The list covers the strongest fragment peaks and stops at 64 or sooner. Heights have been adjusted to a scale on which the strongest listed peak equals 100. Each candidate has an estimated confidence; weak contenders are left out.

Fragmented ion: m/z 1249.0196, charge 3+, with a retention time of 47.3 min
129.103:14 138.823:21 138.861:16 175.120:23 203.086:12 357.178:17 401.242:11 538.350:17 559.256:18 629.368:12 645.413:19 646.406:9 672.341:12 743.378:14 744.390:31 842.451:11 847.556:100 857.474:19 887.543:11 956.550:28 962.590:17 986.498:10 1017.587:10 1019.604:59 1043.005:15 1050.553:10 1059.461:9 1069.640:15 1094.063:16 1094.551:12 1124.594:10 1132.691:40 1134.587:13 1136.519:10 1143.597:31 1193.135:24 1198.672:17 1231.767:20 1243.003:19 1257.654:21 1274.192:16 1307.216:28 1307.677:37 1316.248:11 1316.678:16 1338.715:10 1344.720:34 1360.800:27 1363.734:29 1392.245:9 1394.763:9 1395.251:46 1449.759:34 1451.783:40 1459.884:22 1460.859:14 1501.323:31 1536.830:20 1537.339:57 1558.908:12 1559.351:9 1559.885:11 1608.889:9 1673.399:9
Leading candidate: KSGKEVDLVLEGEETELDKSVVEVIGDPLVHLIR, high
Formula: C165H278N42O56; Monoisotopic mass: 3744.0197 Da; Matched intensity: 58%; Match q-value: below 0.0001; Neutral mass: 3744.037 Da; Residues whose order the peaks leave open: K1-V6, G12-D18, P28-V30, H31-I33
Fragment ions:
175.120 → y1
538.350 → y4
847.556 → y7
962.590 → y8
1019.604 → y9
1132.691 → y10
1231.767 → y11
1360.800 → y12
1459.884 → y13
887.543 → y16²⁺
1274.192 → y23²⁺
1338.715 → y24²⁺
1395.251 → y25²⁺
1501.323 → y27²⁺
629.368 → b6
744.390 → b7
857.474 → b8
956.550 → b9
1069.640 → b10
1198.672 → b11
986.498 → b18²⁺
1050.553 → b19²⁺
1094.063 → b20²⁺
1143.597 → b21²⁺
1193.135 → b22²⁺
1257.654 → b23²⁺
1363.734 → b25²⁺
1392.245 → b26²⁺
1449.759 → b27²⁺
1134.587 → b21-H2O²⁺
1243.003 → precursor-H2O³⁺
Probably co-isolated: AMLQDIAVLTGGQVVSEDMGIKLENISVADLGTAKR (3+, m/z 1248.34): b2 203.086, b5 559.256, y6 645.413, b6 672.341, b7 743.378, b8 842.451

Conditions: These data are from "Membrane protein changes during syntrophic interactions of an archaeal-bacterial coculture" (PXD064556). Species listed for the study: Nitratidesulfovibrio vulgaris str. Hildenborough and Methanococcus maripaludis S2. Recorded for this sample: material: whole cells; medium: CCMA medium, anaerobic, 37 °C; time: stationary phase. Proteolytic enzyme: trypsin. Spectra from Orbitrap Exploris 480, fragmentation method HCD.